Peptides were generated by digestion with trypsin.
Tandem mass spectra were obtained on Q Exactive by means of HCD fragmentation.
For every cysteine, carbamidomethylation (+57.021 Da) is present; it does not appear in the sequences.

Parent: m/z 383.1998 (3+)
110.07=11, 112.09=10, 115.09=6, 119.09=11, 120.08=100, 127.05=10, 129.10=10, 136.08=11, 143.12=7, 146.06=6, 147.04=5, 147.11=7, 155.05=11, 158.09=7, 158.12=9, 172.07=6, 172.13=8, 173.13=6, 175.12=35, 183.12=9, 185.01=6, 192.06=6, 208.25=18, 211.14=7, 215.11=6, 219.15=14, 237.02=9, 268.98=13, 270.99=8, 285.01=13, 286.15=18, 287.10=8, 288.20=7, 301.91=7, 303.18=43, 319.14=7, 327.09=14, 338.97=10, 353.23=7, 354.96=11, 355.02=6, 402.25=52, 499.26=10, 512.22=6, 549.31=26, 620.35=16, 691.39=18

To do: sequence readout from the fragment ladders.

From precursor m/z 383.1998 and charge 3+, the neutral mass comes to 1146.578 Da.

We read the y series from the C-terminus, starting from water plus a proton (19.018):
y1 175.12: +156.10 = R
y2 303.18: +128.06 = Q
y3 402.25: +99.07 = V
y4 549.31: +147.06 = F
y5 620.35: +71.04 = A
y6 691.39: +71.04 = A
Step from the last y ion to MH+: 456.19 = residues not identified by this step

The b ions, taken from the N-terminus, build up from a proton (1.007):
b2 172.07: +171.06 = a gap (could be G + N, in either order)
b3 287.10: +115.03 = D

From b 287.10, y 691.39 and the neutral mass: 170.10 = a gap (could be A + V, or G + L/I, in either order)

Together the steps give [171.06 Da]D[170.10 Da]AAFVQR, with each open stretch written as its mass.

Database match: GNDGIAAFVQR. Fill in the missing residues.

171.06 = GN (calculated 171.064)
170.10 = GI (calculated 170.106)
Total: 1146.578 Da calculated, 1146.578 Da from the precursor.

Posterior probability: 99%
Peak labels:
R-NH3 immonium	112.09
F immonium	120.08
b2-NH3+	155.05
y1-NH3+	158.09
b2+	172.07
y1+	175.12
y2-NH3+	286.15
b3+	287.10
y2+	303.18
b4-NH3+	327.09
y3+	402.25
y4+	549.31
y5+	620.35
y6+	691.39